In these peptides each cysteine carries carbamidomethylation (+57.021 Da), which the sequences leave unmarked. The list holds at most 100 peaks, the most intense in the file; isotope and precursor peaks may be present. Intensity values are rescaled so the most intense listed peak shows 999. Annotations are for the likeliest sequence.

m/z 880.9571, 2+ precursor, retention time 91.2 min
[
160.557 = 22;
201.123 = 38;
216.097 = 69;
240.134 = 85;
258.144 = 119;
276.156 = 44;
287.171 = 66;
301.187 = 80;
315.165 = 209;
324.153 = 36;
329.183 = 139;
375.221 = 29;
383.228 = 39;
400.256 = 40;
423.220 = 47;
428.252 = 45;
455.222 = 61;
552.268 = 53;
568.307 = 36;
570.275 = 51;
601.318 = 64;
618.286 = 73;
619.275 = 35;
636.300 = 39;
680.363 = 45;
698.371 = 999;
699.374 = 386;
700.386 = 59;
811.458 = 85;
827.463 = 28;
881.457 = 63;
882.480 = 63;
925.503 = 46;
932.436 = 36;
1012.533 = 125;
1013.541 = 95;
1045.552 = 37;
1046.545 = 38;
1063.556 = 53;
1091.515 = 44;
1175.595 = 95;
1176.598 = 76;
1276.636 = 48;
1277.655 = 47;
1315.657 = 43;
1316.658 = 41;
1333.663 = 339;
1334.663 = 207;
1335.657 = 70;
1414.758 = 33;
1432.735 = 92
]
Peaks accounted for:
276.156	y2 +EK
375.221	y3 +V
601.318	y5 +PE
698.371	y6 +P
811.458	y7 +I
925.503	y8 +N
1012.533	y9 +S
1175.595	y10 +Y
1276.636	y11 +T
1333.663	y12 +G
1432.735	y13 +V
201.123	b2 +IS
258.144	b3 +G
329.183	b4 +A
428.252	b5 +V
1063.556	b11
680.363	y6-H2O
1315.657	y12-H2O
240.134	b3-H2O
568.307	b7-H2O
932.436	b10-H2O
301.187	a4
400.256	a5
216.097	internal SGA
315.165	internal SNI
324.153	internal PPE
552.268	internal PPEVE
699.374	y6 13C
1013.541	y9 13C
1176.598	y10 13C
1316.658	y12-H2O 13C
1334.663	y12 13C
1335.657	y12 13C2
Possible identities:
1) ISGAVGTYSNIPPEVEK [near certain]
Modified residues: none; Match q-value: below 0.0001; From protein: Adenylosuccinate lyase (purB, O66856); Taxon: Aquifex aeolicus; Stretches of unproven order: I1-S2, P13-E14, E16-K17

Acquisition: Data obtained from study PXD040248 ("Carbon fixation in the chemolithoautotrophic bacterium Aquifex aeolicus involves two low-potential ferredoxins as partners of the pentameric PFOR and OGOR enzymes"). The biological material was derived from Aquifex aeolicus. Recorded for this sample: strain: VF5; material: cells; medium: SME mineral medium with H2/CO2 and thiosulfate; time: late exponential phase; extract: soluble fraction. Proteins were digested with trypsin. The measurements used Q Exactive as the mass spectrometer and HCD for fragmentation.